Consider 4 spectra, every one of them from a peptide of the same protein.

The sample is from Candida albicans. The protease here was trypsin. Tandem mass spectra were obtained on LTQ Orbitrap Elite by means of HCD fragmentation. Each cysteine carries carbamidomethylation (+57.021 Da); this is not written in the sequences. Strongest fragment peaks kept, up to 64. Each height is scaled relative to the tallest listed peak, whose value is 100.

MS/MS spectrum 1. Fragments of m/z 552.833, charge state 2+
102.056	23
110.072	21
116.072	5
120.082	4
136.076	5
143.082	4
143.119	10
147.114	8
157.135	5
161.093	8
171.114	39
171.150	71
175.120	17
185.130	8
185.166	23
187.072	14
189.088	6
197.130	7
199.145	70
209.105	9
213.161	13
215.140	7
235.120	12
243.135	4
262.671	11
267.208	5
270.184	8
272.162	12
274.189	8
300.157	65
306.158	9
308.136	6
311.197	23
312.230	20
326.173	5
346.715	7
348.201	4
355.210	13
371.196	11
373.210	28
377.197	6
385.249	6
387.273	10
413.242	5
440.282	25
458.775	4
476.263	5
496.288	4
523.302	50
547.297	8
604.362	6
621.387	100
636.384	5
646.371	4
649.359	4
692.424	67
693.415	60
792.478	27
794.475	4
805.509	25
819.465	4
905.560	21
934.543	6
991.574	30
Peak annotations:
175.120 y1 +R
274.189 y2 +V
387.273 y3 +L
621.387 y5 +PH
311.197 y5^2
692.424 y6 +A
346.715 y6^2
805.509 y7 +I
934.543 y8 +E
991.574 y9 +G
496.288 y9^2
171.114 b2 +LG
300.157 b3 +E
413.242 b4 +I
604.362 y5-NH3
458.775 y8-H2O^2
143.119 a2
272.162 a3
385.249 a4
157.135 internal IA-CO
185.130 internal IA
185.166 internal LV-CO
187.072 internal GE
213.161 internal LV
215.140 internal EI-CO
235.120 internal PH
243.135 internal EI
306.158 internal APH
371.196 internal GEIA
102.056 Imm-E
110.072 Imm-H
Assignment: LGEIAPHLVR
Conf.: firm
Further peaks fit a co-eluting peptide: VVLVGLPAHAK [z=2] - y1 147.114, b2 199.145, b3 312.230, y3 355.210, y5 523.302, y6 636.384, y8 792.478, y9 905.560

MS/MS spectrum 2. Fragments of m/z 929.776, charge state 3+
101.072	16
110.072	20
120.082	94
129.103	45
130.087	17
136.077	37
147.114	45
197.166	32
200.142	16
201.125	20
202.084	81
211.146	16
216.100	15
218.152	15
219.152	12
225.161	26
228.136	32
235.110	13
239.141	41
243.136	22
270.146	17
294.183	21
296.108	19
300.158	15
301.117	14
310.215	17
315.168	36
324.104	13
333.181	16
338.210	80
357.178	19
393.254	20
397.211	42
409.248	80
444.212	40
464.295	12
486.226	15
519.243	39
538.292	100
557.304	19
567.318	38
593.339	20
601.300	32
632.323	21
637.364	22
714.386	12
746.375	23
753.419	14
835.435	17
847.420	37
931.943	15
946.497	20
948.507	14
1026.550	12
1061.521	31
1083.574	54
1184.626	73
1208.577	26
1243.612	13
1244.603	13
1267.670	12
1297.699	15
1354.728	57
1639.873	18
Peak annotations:
147.114 y1 +K
218.152 y2 +A
333.181 y3 +D
519.243 y5 +GE
632.323 y6 +L
746.375 y7 +N
847.420 y8 +T
946.497 y9 +V
1061.521 y10 +D
1208.577 y11 +F
202.084 b2 +SN
315.168 b3 +L
444.212 b4 +E
557.304 b5 +I
129.103 y1-H2O
130.087 y1-NH3
200.142 y2-H2O
201.125 y2-NH3
300.158 internal LGE
301.117 internal GQD
357.178 internal NLE
101.072 Imm-Q
120.082 Imm-F
Assignment: SNLEISSVGQDFNSTFDVTNLGEDAK
Conf.: firm

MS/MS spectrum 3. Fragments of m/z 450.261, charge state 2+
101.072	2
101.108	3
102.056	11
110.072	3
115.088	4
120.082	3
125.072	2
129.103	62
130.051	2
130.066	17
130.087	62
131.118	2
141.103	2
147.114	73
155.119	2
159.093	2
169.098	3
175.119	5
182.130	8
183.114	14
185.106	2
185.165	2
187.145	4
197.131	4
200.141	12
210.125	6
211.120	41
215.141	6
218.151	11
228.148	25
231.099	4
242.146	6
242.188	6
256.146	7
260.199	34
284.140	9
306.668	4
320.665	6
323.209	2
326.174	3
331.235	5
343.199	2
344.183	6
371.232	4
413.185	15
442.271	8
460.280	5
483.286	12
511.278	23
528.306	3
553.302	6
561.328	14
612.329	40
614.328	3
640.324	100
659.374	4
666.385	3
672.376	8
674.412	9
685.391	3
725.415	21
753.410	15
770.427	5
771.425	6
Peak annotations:
147.114 y1 +K
260.199 y2 +L
672.376 y5 +PWE
228.148 b2 +AR
511.278 b4 +PW
256.146 b4^2
640.324 b5 +E
320.665 b5^2
753.410 b6 +L
129.103 y1-H2O
130.087 y1-NH3
242.188 y2-H2O
371.232 y3-H2O
211.120 b2-NH3
483.286 a4
612.329 a5
725.415 a6
284.140 internal PW
413.185 internal PWE
101.108 Imm-K
102.056 Imm-E
159.093 Imm-W
Assignment: ARPWELK
Conf.: good

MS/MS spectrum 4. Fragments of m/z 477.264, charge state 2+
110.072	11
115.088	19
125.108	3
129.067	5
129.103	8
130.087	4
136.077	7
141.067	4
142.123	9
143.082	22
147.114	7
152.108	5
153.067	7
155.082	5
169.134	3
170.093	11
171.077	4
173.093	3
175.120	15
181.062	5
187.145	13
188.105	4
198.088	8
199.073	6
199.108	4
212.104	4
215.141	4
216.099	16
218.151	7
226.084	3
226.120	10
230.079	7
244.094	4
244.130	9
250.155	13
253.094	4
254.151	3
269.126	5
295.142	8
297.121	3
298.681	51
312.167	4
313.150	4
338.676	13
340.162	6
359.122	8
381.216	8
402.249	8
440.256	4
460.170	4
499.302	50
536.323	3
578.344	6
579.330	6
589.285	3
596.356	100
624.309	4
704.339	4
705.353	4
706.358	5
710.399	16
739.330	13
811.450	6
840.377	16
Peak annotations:
175.120 y1 +R
402.249 y4 +GVA
499.302 y5 +P
250.155 y5^2
596.356 y6 +P
298.681 y6^2
710.399 y7 +N
811.450 y8 +T
143.082 b2 +AA
244.130 b3 +T
579.330 y6-NH3
226.120 b3-H2O
340.162 b4-H2O
115.088 a2
155.082 internal PG
173.093 internal AT
188.105 internal TN-CO
198.088 internal TN-H2O
212.104 internal NP
216.099 internal TN
254.151 internal PGV
295.142 internal TNP-H2O
313.150 internal TNP
Assignment: AATNPPGVAR
Conf.: firm

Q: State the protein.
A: NADH-ubiquinone oxidoreductase 78 kDa subunit, mitochondrial (CAALFM_CR10140WA, A0A1D8PU51).

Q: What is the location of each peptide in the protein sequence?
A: ARPWELK (236-242), SNLEISSVGQDFNSTFDVTNLGEDAK (422-447), AATNPPGVAR (597-606), LGEIAPHLVR (635-644).

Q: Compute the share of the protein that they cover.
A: A total of 53 of 720 residues (7%).